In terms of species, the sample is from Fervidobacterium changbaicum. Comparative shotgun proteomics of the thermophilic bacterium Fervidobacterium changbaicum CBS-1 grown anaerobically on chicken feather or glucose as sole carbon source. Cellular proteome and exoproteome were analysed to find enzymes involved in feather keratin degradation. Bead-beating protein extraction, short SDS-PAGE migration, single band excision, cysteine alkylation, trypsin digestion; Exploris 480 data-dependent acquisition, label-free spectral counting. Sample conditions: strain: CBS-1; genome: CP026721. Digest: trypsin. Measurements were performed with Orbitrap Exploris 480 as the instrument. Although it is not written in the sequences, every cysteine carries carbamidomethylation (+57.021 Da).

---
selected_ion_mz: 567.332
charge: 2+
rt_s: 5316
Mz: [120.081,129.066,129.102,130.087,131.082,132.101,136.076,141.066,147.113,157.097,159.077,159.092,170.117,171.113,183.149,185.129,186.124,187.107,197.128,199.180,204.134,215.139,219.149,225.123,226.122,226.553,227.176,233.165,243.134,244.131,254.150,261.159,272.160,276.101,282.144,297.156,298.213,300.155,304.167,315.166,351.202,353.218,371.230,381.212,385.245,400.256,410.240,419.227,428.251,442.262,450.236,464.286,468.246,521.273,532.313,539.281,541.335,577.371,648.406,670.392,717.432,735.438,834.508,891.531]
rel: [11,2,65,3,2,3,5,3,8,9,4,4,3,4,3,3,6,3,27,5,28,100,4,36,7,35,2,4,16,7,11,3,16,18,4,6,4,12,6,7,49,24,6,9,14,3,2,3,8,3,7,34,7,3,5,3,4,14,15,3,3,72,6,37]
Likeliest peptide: ELGVSAILFGK (about even); else ELGVSALLFGK (about even)
Observed mass: 1132.649 Da
Fragment ions, assuming the first: 215.139 [a2], 735.438 [y7], 129.102 [y1-H2O], 351.202 [y3], 891.531 [y9], 225.123 [b2-H2O], 464.286 [y4], 204.134 [y2], 243.134 [b2], 272.160 [a3], 648.406 [y6], 385.245 [internal-SAIL], 577.371 [y5], 300.155 [b3], 120.081 [imm(F)], 157.097 [internal-GV], 381.212 [b4-H2O], 147.113 [y1], 315.166 [internal-GVSA], 468.246 [b5-H2O], 244.131 [internal-GVS], 834.508 [y8], 186.124 [y2-H2O], 371.230 [internal-VSAI], 199.180 [internal-IL-CO], 282.144 [b3-H2O], 298.213 [internal-AIL], 233.165 [internal-LF-CO], 159.077 [internal-SA], 171.113 [internal-LG], 187.107 [y2-NH3], 539.281 [b6-H2O], 185.129 [internal-AI], 130.087 [y1-NH3], 261.159 [internal-LF], 141.066 [internal-SA-H2O], 717.432 [y7-H2O], 227.176 [internal-IL], 131.082 [internal-SA-CO]